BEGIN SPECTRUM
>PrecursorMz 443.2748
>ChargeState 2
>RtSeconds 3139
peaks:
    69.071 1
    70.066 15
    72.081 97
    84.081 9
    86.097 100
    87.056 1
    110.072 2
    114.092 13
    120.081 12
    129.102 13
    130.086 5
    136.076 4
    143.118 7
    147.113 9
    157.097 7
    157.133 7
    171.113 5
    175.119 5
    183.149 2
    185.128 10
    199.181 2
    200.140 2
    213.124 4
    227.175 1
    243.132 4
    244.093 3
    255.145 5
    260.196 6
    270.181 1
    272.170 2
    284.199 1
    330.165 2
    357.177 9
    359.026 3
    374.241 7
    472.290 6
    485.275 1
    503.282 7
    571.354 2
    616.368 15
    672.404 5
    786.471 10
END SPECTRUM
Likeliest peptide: VGILENLK - confident
Modified residues: none
Formula: C40H72N10O12
Calculated mass: 884.5331 Da
Precursor mass error: +2.2 ppm
Share of listed intensity explained: 76%
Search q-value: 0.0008
Observed mass: 884.535 Da
Stretches of unproven order: none
Assigned peaks: {"72.081": "immonium V", "84.081": "immonium K-NH3", "86.097": "immonium L/I", "87.056": "immonium N", "129.102": "a2", "130.086": "y1-NH3", "143.118": "GI-CO internal", "147.113": "y1", "157.097": "b2", "171.113": "GI internal", "199.181": "IL-CO internal", "227.175": "IL internal", "243.132": "LE internal", "244.093": "EN internal", "260.196": "y2", "270.181": "b3", "284.199": "GIL internal", "357.177": "LEN internal", "374.241": "y3", "485.275": "y4-H2O", "503.282": "y4", "616.368": "y5", "786.471": "y7"}

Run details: Material from Arabidopsis thaliana was analysed. Sample conditions: strain: Col-0; material: roots; treatment: naphthyl acetic acid; dose: 5 µM; time: 3 days after treatment (17 days growth); medium: 0.3x Murashige and Skoog, 1% sucrose, liquid; extract: anti-GFP co-immunoprecipitation of crosslinked microsomes. The proteins were cleaved with trypsin. Instrument for these spectra: Q Exactive.